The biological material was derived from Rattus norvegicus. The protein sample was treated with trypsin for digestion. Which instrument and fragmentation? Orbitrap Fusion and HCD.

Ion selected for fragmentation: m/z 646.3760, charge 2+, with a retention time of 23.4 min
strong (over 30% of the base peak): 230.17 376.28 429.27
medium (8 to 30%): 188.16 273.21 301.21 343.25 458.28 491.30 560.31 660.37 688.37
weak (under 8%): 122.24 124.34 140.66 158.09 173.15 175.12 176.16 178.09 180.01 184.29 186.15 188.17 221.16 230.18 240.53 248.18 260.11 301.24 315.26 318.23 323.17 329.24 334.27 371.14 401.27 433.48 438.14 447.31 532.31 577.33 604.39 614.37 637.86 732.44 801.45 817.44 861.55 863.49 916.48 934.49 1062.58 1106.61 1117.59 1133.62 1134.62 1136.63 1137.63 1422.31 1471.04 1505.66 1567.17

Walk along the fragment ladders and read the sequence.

With a charge of 2+, the precursor at m/z 646.3760 amounts to 1290.737 Da as a neutral molecule.

y series, read from the C-terminus, starting from water plus a proton (19.018):
y1 376.28: +357.26 = K(+229.16)
y2 491.30: +115.02 = D
y3 604.39: +113.09 = L/I
y4 732.44: +128.05 = Q
y5 863.49: +131.05 = M
MH+ minus the last y ion: 428.25 = a gap that could be A + Q, after taking off the terminal +229.16

The b ions, taken from the N-terminus, build up from a proton (1.007):
b1 301.21: +300.20 = A with the terminal +229.16
b2 429.27: +128.06 = Q
b3 560.31: +131.04 = M
b4 688.37: +128.06 = Q
b5 801.45: +113.08 = L/I
b6 916.48: +115.03 = D
What remains between the final b ion and the whole peptide (MH+, less water)? 357.25 = K(+229.16)

Answer: the peptide is (+229.16)-AQMQIDK(+229.16), with calculated mass 1290.737 Da. The masses do not tell L from I, so that choice is not read from the ladders.

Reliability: 0.90
Competing matches: (+229.16)-AQMQLDK(+229.16), 0.10
Fragment matches (top candidate): 230.17 cleaved tag; 376.28 y1+; 429.27 b2+; 301.21 b1+; 688.37 b4+; 273.21 a1+; 560.31 b3+; 491.30 y2+; 660.37 a4+; 916.48 b6+; 401.27 a2+; 604.39 y3+; 532.31 a3+; 863.49 y5+; 732.44 y4+; 801.45 b5+; 637.86 p-NH3++